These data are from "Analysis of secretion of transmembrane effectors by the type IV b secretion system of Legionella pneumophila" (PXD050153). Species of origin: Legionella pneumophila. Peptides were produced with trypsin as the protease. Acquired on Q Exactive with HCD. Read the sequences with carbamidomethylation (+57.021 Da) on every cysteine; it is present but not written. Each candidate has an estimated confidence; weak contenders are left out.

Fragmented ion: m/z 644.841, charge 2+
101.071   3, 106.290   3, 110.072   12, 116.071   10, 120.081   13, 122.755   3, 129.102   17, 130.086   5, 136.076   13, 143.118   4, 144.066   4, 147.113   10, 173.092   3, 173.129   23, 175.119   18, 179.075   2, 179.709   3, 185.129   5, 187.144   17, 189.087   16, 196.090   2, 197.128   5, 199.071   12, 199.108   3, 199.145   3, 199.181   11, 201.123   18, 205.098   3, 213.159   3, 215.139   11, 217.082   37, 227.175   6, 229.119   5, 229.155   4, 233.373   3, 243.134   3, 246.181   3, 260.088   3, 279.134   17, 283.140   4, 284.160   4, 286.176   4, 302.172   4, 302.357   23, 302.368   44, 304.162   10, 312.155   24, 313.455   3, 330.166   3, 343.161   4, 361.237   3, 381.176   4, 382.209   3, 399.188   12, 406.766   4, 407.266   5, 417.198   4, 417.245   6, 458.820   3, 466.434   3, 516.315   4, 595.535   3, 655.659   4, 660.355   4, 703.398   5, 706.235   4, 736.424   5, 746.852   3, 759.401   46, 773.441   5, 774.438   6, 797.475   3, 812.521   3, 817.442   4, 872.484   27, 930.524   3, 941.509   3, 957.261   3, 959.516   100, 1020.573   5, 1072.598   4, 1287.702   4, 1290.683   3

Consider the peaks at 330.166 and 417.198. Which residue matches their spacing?
Measured gap 87.032 versus residue mass 87.032: a match to serine (S).

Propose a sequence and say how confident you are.
DTISLDQVIER
How sure: 99%

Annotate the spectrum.
immonium Q at 101.07, int IS-CO at 173.13, y1 at 175.12, int TI-CO at 187.14, a2 at 189.09, int TI-H2O at 197.13, b2-H2O at 199.07, int IS at 201.12, int VI at 213.16, int TI at 215.14, b2 at 217.08, int LD at 229.12, int IE at 243.13, a3 at 302.17, y2 at 304.16, b3-H2O at 312.16, b3 at 330.17, int DQV at 343.16, b4-H2O at 399.19, b4 at 417.20, y3 at 417.25, y4 at 516.32, y6 at 759.40, y7 at 872.48, y8-H2O at 941.51, y8 at 959.52, y9 at 1072.60

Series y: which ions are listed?
y1, y2, y3, y4, y6, y7, y8 and y9.